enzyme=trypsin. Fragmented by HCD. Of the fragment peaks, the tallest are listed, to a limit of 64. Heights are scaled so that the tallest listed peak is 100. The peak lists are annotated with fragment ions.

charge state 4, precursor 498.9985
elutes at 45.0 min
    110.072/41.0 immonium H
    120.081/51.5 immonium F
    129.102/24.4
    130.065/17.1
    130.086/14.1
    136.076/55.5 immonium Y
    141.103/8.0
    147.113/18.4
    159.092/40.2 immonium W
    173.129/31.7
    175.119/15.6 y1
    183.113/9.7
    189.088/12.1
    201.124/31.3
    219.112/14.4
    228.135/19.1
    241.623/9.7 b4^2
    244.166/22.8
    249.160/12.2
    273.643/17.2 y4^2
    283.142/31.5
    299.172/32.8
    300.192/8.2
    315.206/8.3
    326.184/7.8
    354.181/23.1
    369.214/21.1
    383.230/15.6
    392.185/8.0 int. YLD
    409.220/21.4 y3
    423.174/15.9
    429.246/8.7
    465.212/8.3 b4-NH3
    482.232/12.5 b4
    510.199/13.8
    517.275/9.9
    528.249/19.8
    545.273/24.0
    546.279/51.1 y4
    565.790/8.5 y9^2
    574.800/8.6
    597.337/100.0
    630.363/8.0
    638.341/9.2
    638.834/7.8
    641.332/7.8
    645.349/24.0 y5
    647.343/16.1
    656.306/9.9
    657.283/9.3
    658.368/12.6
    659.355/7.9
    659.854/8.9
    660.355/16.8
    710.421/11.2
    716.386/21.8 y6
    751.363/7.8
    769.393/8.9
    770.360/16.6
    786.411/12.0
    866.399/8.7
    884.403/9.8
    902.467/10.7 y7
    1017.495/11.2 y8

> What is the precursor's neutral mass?
1991.965 Da, the result of (m/z minus 1.00728) times 4.

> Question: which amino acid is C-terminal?
That is arginine (R).

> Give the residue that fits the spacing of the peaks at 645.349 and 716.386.
Delta = 71.037; match: alanine (A) (residue mass 71.037).

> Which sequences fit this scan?
KSEHAFYLDWAVHSFR 0.99

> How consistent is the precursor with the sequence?
Calculated m/z: 498.9983; error: +0.3 ppm.

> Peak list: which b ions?
b4.

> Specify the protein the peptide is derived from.
5-methyltetrahydropteroyltriglutamate--homocysteine S-methyltransferase (CFC21_060102, A0A9R1GQT6), residues 678 to 693; number of other genes with the same peptide: 10.